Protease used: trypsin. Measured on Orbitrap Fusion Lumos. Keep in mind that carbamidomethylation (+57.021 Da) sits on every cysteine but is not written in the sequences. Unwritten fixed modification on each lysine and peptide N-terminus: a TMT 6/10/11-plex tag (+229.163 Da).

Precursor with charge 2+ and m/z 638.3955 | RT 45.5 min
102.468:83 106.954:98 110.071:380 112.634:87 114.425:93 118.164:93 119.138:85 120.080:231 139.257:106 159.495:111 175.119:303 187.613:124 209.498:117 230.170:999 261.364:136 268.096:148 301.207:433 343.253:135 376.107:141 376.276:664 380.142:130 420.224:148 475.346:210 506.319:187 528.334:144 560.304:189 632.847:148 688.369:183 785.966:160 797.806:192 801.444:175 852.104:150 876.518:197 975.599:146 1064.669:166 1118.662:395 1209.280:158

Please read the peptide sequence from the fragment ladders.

The neutral mass of the precursor (m/z 638.3955, 2+) is 1274.776 Da.

y series (read from the C-terminus; start 19.018, water plus a proton):
y1 376.276: +357.258 = K(+229.16)
y2 475.346: +99.070 = V
y? 876.518: +401.172 = a gap of unknown composition
y? 975.599: +99.081 = V
Last y ion to whole peptide (MH+): 300.18 = A with the terminal +229.16

b ions, from the N-terminus, starting at a proton (1.007):
b1 301.207: +300.200 = A with the terminal +229.16
b3 560.304: +259.097 = maybe C(+57.02) + V, or M + Q; order not shown
b4 688.369: +128.065 = Q
b5 801.444: +113.075 = L/I
MH+ - H2O - last b ion: 456.33 = maybe K(+229.16) + V; order not shown

Between the cleavages of b 560.304 and y 876.518, by the precursor mass: 160.03 = C(+57.02)

The sequence assigned to this spectrum is AVCQLVK, and its computed mass is 1274.779 Da. The steps do not tell L from I, so the letters chosen there are not shown by the ladders.

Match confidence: 99%
Matched peaks:
| m/z | ion |
|---|---|
| 376.276 | y1+ +K |
| 475.346 | y2+ +V |
| 876.518 | y5+ +CQL |
| 975.599 | y6+ +V |
| 301.207 | b1+ +A |
| 560.304 | b3+ +VC |
| 688.369 | b4+ +Q |
| 801.444 | b5+ +L |
| 230.170 | intact tag |